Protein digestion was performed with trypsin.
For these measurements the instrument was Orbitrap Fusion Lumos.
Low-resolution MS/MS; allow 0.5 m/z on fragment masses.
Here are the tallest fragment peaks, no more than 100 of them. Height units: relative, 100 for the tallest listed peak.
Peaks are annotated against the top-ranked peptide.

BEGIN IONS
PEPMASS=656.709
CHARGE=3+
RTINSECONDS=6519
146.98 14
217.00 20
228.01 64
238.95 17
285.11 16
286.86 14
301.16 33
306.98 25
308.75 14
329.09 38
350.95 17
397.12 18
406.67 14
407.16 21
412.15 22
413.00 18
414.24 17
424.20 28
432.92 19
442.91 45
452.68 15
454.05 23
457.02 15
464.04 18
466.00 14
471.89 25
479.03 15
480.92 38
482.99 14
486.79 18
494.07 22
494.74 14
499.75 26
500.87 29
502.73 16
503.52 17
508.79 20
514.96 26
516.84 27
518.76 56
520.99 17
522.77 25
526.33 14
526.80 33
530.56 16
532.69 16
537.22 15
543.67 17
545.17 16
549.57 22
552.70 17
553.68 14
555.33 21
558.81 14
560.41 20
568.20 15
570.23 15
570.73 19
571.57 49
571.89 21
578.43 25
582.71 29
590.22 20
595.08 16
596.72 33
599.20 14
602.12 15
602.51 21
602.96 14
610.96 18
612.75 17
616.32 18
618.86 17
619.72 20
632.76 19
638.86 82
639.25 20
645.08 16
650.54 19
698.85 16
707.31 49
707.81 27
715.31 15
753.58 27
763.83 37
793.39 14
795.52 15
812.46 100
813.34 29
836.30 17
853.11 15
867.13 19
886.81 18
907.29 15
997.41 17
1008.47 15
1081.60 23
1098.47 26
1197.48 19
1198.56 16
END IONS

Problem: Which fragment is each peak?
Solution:
616.32 → y5
715.31 → y6 +V
812.46 → y7 +P
997.41 → y9 +GQ
1098.47 → y10 +T
1197.48 → y11 +V
442.91 → y12^3 +E
707.31 → y13^2 +S
763.83 → y14^2 +L
228.01 → b2 +LN
329.09 → b3 +T
555.33 → b5 +IL
514.96 → b10^2
424.20 → b4-H2O
537.22 → b5-H2O
301.16 → a3
599.20 → y11^2 or y5-NH3
813.34 → y7+i
1198.56 → y11+i

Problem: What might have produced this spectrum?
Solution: LNTILSEVTGQPVEKIAR
Est. probability: 99%